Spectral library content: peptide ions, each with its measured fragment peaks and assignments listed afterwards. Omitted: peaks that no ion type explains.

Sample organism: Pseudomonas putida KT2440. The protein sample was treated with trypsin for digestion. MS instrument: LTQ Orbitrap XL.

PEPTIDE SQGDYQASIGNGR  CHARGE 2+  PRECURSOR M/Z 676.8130
[216.098,100.00] b(2)+
[674.357,71.03] y(7)+
[1137.521,66.80] y(11)+
[136.076,66.65] immonium Y
[403.202,57.89] y(4)+
[603.321,49.70] y(6)+
[802.424,35.16] y(8)+
[965.482,30.41] y(9)+
[175.119,25.45] y(1)+
[516.287,5.83] y(5)+
[388.146,5.65] b(4)+
[199.072,5.30] b(2)-NH3+
Match confidence: 99%